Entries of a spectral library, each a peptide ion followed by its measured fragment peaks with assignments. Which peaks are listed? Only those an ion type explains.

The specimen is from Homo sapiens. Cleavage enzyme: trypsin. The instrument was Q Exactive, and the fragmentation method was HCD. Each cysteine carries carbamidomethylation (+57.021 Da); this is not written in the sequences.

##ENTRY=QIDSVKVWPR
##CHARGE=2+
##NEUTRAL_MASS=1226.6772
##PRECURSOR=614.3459
- mz:175.119 ab:21 y1
- mz:187.107 ab:12 internal SV
- mz:214.155 ab:50 a2
- mz:224.139 ab:13 b2-18
- mz:225.123 ab:12 b2-17
- mz:242.150 ab:9 b2
- mz:272.171 ab:25 y2
- mz:339.167 ab:11 b3-18
- mz:340.147 ab:8 b3-17
- mz:343.211 ab:7 y5^2
- mz:427.180 ab:14 b4-17
- mz:436.261 ab:13 y7^2
- mz:458.250 ab:41 y3
- mz:493.777 ab:10 y8^2
- mz:550.318 ab:8 y9^2
- mz:557.319 ab:37 y4
- mz:605.340 ab:73 p-18^2
- mz:605.836 ab:100 p-17^2
- mz:685.414 ab:50 y5
- mz:784.478 ab:11 y6
- mz:871.515 ab:23 y7
- mz:986.541 ab:66 y8
//
Conf.: secure, 99%